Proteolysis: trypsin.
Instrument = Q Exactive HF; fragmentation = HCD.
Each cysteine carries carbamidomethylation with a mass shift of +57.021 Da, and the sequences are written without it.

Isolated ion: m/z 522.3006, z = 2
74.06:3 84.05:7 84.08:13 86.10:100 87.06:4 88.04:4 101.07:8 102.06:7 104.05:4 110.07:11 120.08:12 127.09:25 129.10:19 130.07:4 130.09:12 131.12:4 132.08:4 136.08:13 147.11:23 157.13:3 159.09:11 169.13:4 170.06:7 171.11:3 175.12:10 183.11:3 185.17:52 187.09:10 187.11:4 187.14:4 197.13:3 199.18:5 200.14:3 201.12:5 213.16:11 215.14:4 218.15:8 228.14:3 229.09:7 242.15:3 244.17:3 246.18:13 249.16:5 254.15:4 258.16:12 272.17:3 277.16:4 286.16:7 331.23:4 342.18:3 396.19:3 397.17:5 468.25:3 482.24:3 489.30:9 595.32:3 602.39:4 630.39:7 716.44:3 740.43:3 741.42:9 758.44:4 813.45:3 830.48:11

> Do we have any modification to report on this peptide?
Nope.

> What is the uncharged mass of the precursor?
Mass (neutral) 1042.587 Da, computed as (m/z − 1.00728) × 2.

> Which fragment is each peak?
86.10 imm. L/I | 147.11 y1 | 129.10 y1-H2O | 246.18 y2 | 84.08 imm. K-NH3 | 258.16 a2 | 130.09 y1-NH3 | 159.09 imm. W | 741.42 y7-NH3 | 101.07 imm. Q | 84.05 imm. Q-NH3 | 630.39 y6 | 286.16 b2 | 758.44 y7 | 88.04 imm. D | 740.43 y7-H2O

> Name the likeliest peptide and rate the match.
VWQGLDVVK [confident]